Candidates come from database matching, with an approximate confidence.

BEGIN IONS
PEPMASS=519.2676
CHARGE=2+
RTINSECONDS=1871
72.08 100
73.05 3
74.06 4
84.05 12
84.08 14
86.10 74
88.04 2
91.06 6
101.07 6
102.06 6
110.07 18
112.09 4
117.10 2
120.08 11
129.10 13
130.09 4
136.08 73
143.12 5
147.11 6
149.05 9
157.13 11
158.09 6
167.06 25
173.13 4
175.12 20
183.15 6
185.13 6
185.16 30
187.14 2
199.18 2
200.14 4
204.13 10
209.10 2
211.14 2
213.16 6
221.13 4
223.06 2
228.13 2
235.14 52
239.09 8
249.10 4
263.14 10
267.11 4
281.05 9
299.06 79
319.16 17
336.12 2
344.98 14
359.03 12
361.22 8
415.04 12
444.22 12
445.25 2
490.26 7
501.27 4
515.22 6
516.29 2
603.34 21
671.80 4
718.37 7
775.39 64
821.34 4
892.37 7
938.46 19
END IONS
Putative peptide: VYGDLESVR [secure, 99%]
Mods: none
Chemical formula: C45H72N12O16
Bonds covered: 7 of 8
Protein: ATP synthase F1, delta subunit protein (TGGT1_284540, A0A125YKF8)
Peak annotations:
immonium V: 72.08
immonium L/I: 86.10
immonium Y: 136.08
y(7): 775.39
a(2): 235.14
y(5): 603.34
y(1): 175.12
y(8): 938.46
immonium E-H2O: 84.05
b(2): 263.14
y(3): 361.22
y(4): 490.26
y(6): 718.37
immonium E: 102.06
y(1)-NH3: 158.09
immonium R-NH3: 112.09
int YGD: 336.12
immonium D: 88.04

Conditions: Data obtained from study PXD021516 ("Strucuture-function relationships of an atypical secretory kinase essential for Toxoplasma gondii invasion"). Sample species: Toxoplasma gondii GT1. Proteins were cut into peptides with trypsin. The data come from Q Exactive Plus.